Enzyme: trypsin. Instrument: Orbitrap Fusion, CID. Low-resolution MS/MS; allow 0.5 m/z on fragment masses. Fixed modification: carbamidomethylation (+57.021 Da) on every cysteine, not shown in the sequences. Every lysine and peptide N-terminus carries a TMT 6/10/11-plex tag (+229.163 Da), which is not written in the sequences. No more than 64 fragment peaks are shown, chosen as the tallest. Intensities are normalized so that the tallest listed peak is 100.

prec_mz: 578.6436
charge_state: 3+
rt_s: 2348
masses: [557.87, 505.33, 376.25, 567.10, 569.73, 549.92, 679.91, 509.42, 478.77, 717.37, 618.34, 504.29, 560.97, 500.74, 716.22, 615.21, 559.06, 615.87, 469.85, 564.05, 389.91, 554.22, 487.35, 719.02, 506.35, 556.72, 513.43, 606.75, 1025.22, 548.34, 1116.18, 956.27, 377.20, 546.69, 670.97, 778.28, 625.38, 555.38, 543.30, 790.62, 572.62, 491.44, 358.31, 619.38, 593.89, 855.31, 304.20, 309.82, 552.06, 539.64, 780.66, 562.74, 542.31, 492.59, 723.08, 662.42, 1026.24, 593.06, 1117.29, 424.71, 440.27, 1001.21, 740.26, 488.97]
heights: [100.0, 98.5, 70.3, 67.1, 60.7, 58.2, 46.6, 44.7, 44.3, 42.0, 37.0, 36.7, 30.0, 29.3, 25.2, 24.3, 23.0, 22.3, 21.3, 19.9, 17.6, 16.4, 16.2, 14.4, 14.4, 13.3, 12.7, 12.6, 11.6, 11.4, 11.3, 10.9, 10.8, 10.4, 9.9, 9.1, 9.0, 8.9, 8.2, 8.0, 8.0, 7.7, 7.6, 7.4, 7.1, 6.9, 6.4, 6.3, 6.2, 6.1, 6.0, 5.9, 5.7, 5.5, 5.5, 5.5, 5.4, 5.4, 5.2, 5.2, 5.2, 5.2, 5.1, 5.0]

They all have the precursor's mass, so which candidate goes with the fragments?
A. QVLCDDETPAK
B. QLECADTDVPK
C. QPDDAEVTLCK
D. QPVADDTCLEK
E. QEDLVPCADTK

D, sequence QPVADDTCLEK. Ion matches (b and y): 2 for A, 4 for B, 2 for C, 15 for D and 4 for E.

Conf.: 0.99
Fragment assignments: 309.82: y3^2, 376.25: y1, 377.20: y1 13C, 389.91: y4^2, 440.27: y5^2, 469.85: b7-H2O^2, 478.77: b7^2, 487.35: y2-H2O, 505.33: y2, 506.35: y2 13C, 549.92: b8-H2O^2, 554.22: b3, 615.21: b9^2, 618.34: y3, 619.38: y3 13C, 625.38: b4, 670.97: b10-H2O^2, 679.91: b10^2, 740.26: b5, 778.28: y4, 855.31: b6, 956.27: b7